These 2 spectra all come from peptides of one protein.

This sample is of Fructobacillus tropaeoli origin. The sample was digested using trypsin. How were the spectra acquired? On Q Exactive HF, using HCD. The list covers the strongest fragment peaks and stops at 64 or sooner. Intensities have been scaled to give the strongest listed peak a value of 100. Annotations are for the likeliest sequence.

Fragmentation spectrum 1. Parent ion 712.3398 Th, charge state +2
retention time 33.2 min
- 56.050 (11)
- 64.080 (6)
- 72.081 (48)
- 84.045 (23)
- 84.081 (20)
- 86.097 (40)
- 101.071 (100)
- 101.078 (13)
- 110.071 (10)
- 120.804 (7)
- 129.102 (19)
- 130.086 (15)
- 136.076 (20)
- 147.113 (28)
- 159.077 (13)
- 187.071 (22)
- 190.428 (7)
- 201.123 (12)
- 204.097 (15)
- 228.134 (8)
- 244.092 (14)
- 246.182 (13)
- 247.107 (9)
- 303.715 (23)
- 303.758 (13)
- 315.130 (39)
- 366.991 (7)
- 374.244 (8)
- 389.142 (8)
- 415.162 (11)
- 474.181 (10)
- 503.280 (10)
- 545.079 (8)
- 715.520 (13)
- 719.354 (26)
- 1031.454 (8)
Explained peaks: y1 = 147.113 | y2 = 246.182 | y3 = 374.244 | y4 = 503.280 | y6 = 719.354 | b2 = 187.071 | b3 = 315.130 | y1-H2O = 129.102 | y1-NH3 = 130.086 | a2 = 159.077 | IS internal = 201.123 | NI internal = 228.134 | DQ internal = 244.092 | SEEQ internal = 474.181 | immonium V = 72.081 | immonium E-H2O = 84.045 | immonium K-NH3 = 84.081 | immonium L/I = 86.097 | immonium Q = 101.071 | immonium Y = 136.076
Rank 1: ADQYNISEEQVK
Posterior probability: 99%
Other contenders: none close

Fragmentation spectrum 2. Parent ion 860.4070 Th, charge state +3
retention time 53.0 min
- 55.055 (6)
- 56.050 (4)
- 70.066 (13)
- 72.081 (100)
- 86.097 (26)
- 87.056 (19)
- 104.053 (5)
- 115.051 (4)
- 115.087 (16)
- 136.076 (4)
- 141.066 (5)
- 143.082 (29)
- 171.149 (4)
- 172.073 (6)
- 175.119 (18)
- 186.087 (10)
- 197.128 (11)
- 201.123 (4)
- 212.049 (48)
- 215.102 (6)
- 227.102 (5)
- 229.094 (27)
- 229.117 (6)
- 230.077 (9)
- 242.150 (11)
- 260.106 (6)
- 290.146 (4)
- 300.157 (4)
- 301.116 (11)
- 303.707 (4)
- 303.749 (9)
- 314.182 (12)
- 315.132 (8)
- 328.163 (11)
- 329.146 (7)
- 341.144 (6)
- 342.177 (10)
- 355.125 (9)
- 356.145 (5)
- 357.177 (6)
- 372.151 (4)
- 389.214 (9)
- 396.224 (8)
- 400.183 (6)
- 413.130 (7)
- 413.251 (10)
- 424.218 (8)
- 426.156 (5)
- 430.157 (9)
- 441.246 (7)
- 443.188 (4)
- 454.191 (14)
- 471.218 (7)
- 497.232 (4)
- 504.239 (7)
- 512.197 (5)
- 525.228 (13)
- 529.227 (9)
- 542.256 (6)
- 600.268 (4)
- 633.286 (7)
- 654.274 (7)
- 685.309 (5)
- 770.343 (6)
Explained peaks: y1 = 175.119 | y2 = 290.146 | y3 = 389.214 | y4 = 504.239 | y5 = 633.286 | y6 = 770.343 | y11++ = 685.309 | b2 = 143.082 | b3 = 242.150 | b4 = 357.177 | b5 = 471.218 | b6 = 542.256 | b5-NH3 = 454.191 | b6-NH3 = 525.228 | b7-NH3 = 654.274 | a2 = 115.087 | GG internal = 115.051 | GN internal = 172.073 | NA internal = 186.087 | EV-CO internal = 201.123 | VD internal = 215.102 | PE internal = 227.102 | GGN internal = 229.094 | EV internal = 229.117 | DN internal = 230.077 | AEV internal = 300.157 | DNA internal = 301.116 | NAE internal = 315.132 | VGGN internal = 328.163 | VDN internal = 329.146 | GGNL internal = 342.177 | PEE internal = 356.145 | AVDN internal = 400.183 | DNAE internal = 430.157 | PEEMI internal = 600.268 | immonium P = 70.066 | immonium V = 72.081 | immonium L/I = 86.097 | immonium N = 87.056 | immonium M = 104.053
Rank 1: AAVDNAEVVGGNLPEEMIHEDVDR
Posterior probability: 99%
Other contenders: none close

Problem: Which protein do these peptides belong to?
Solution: Trigger factor (tig, A0A3F3GZ32).

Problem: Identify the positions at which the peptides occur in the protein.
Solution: AAVDNAEVVGGNLPEEMIHEDVDR (296-319), ADQYNISEEQVK (391-402).

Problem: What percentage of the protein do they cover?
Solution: 36 out of 430 residues (8%).